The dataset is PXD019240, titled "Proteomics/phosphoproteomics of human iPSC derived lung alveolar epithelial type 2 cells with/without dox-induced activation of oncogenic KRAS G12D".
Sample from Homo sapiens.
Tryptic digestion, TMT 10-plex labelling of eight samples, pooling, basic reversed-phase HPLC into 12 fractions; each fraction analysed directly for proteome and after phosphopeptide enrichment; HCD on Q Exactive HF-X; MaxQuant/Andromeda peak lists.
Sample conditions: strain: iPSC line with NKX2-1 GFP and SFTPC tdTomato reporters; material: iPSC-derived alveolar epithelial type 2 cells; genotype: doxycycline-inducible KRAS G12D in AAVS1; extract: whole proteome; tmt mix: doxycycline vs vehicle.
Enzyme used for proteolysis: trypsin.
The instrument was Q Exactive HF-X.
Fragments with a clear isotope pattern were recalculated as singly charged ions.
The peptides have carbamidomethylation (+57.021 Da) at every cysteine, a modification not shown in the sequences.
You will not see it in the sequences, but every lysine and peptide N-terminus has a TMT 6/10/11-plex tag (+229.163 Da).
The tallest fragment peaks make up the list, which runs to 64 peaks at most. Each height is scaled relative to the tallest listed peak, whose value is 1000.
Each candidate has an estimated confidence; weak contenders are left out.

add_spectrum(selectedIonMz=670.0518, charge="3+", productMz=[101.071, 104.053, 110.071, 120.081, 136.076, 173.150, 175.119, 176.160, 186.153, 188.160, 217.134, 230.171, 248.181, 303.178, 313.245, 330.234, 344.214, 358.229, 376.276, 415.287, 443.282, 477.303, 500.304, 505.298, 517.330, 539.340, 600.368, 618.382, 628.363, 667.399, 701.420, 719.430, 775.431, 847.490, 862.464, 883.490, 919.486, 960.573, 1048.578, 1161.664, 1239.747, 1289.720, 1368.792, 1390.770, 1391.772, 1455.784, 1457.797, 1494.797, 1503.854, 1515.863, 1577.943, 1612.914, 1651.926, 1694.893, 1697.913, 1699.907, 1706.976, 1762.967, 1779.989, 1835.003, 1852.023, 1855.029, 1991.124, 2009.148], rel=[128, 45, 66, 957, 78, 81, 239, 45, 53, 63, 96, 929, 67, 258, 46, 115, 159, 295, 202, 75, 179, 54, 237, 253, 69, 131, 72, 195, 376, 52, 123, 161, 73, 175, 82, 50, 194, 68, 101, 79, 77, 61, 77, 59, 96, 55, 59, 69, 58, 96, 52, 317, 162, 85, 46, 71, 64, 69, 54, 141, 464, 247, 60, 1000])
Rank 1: QFLTQLMQKEQR
Probability correct: 99%
PTMs: only the fixed ones
Monoisotopic mass: 2007.1341 Da
Precursor error: -0.3 ppm
Share of listed intensity explained: 44%
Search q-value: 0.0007
Source protein: Splicing factor 3A subunit 1 (SF3A1, Q15459)
Organism: Homo sapiens
Neutral mass: 2007.134 Da
Assignments: 101.071: immonium Q; 104.053: immonium M; 120.081: immonium F; 175.119: y1; 230.171: whole tag; 303.178: y2; 330.234: a1; 358.229: b1; 477.303: a2; 505.298: b2; 600.368: b3-H2O; 618.382: b3; 701.420: b4-H2O; 719.430: b4; 847.490: b5; 960.573: b6; 1048.578: y6; 1161.664: y7; 1289.720: y8; 1390.770: y9; 1391.772: y9 isotope; 1503.854: y10